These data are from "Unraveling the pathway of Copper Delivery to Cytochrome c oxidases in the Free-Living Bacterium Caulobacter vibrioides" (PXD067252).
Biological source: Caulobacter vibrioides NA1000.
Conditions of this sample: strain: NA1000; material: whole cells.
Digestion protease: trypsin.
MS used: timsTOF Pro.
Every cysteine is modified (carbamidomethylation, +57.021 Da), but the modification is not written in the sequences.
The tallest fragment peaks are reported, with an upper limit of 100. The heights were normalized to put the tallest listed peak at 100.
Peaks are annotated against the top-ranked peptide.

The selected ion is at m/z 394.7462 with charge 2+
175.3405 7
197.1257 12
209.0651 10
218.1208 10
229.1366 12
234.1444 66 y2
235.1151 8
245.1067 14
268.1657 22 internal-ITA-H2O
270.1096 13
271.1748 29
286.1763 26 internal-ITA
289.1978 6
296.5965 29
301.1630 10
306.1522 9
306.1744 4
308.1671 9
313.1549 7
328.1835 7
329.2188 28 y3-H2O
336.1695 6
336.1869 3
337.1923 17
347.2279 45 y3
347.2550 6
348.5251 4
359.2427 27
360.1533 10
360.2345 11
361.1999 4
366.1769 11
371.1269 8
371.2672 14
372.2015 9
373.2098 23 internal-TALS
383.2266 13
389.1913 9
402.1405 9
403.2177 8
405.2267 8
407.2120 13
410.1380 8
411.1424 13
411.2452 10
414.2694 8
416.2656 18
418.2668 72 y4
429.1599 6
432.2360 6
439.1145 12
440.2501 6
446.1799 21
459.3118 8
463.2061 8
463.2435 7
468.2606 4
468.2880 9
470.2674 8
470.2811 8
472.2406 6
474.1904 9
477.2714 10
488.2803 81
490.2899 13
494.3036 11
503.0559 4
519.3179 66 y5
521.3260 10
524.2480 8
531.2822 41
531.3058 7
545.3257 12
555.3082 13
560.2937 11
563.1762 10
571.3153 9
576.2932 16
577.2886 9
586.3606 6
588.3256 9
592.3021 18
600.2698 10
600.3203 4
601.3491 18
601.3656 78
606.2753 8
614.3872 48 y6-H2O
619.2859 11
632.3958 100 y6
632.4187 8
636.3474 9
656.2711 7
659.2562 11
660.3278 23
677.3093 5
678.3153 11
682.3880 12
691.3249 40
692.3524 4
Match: GVITALSK
ID confidence: near certain
PTMs: none
Mass error: -3.2 ppm
Explained intensity: 31%
Bond coverage: 5 of 7
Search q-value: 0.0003
Order taken from the database: G1-V2, S7-K8